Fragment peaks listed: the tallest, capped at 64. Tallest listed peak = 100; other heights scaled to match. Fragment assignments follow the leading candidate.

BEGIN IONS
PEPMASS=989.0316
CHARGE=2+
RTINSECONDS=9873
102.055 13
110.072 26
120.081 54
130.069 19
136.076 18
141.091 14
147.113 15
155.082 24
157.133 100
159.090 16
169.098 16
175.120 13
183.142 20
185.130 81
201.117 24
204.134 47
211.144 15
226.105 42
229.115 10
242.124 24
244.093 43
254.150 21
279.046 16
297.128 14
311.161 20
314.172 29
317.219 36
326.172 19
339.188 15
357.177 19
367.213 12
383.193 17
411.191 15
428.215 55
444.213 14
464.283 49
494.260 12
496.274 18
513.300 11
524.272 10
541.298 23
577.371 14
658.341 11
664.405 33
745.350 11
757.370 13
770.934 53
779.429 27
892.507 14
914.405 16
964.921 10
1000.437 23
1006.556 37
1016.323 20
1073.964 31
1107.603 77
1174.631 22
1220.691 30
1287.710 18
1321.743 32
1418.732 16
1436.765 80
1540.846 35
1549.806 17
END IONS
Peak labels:
147.113: y(1)
204.134: y(2)
317.219: y(3)
464.283: y(4)
577.371: y(5)
664.405: y(6)
779.429: y(7)
892.507: y(8)
1006.556: y(9)
1107.603: y(10)
1220.691: y(11)
1321.743: y(12)
1436.765: y(13)
185.130: b(2)
314.172: b(3)
428.215: b(4)
541.298: b(5)
757.370: b(7)
411.191: b(4)-NH3
524.272: b(5)-NH3
157.133: a(2)
513.300: a(5)
244.093: EN internal
357.177: IEN internal
102.055: immonium E
120.081: immonium F
Peptide: AIENIDTLTNLDSLFLGK [99%]
Mods: none; Calculated mass: 1976.0466 Da; Mass error: +1.0 ppm; Share of listed intensity explained: 56%; Protein match: Protein phosphatase 1 regulatory subunit 7 (PPP1R7, A0A8V0ZUQ4)

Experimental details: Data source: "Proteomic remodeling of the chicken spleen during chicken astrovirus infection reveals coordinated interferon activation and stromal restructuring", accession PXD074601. Taxon: Gallus gallus. Spleen homogenized in SDS buffer, FASP digestion with trypsin/LysC after TCEP reduction and MMTS alkylation; nanoAcquity UPLC RP-18 160 min gradient, Q Exactive, data-dependent top-12 MS/MS, label-free quantification. Cleaved with trypsin. Mass spectrometer: Q Exactive.